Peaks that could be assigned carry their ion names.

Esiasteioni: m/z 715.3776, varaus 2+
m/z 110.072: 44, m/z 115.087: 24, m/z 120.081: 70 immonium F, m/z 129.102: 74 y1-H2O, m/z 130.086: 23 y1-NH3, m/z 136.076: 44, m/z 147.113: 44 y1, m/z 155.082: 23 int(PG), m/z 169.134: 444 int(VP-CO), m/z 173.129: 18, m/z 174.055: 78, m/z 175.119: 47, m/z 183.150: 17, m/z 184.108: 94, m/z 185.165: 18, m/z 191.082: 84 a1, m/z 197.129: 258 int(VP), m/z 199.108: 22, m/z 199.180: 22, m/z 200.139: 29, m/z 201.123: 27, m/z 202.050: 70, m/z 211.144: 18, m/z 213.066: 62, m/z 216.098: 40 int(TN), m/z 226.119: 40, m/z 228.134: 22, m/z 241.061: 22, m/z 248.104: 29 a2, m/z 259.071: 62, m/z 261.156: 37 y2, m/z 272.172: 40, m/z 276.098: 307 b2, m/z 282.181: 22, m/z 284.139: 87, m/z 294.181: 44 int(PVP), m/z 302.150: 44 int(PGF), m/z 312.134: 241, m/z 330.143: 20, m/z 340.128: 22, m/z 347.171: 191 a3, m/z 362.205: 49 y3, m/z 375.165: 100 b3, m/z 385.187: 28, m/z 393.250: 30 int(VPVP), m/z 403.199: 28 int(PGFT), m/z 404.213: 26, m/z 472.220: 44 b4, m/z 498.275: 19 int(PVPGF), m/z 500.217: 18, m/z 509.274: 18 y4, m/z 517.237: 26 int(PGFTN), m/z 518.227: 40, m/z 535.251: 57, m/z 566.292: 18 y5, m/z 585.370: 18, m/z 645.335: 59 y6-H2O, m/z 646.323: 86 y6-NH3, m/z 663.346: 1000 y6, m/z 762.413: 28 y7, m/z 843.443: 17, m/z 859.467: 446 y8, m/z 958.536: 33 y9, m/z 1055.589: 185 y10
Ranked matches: {"W(diox)GVPVPVPGFTNK": "90%"}
Molecular formula: C68H100N16O18
Theoretical neutral mass: 1428.7402 Da
Precursor mass error: +0.3 ppm
Bonds covered: 11 of 12
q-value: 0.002
Organism: Spodoptera frugiperda
Observed mass: 1428.741 Da

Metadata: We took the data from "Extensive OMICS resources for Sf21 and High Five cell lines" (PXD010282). Species in the dataset: Spodoptera frugiperda and Trichoplusia ni. The digestion used trypsin. Peaks come from MaxQuant's processed lists, in which most multiply charged fragments are given as 1+.